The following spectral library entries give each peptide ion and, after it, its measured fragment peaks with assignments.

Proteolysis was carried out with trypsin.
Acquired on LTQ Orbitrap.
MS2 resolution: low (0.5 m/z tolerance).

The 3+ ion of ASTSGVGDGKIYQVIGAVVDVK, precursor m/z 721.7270
- 361.33=125 = y3
- 630.43=168 = y6
- 632.73=130 = b13++
- 633.42=125
- 663.53=500
- 664.61=234
- 669.36=156 = y7-H2O or y20+++
- 674.09=143
- 682.55=813 = b14++
- 683.61=150
- 687.40=999 = y7
- 688.43=257 = y7 13C
- 689.40=156
- 690.32=138
- 699.58=161
- 703.58=176
- 704.27=119 = a9
- 709.90=506
- 710.74=205
- 711.79=393
- 712.64=261
- 730.15=138 = b15-H2O++
- 739.09=416 = b15++
- 739.91=144
- 800.45=312 = y8
- 801.49=125 = y8 13C
- 803.30=329 = b17++
- 831.02=222 = y16++
- 831.68=312
- 852.65=210 = b18++
- 853.45=127
- 899.53=132 = y9
- 901.82=236 = b19++
- 902.65=234
- 909.27=181 = y18++
- 959.77=180 = b20++
- 1008.80=122
- 1009.47=218 = b21++ or y10-H2O
- 1265.51=173
- 1266.65=140
Reliability: 99%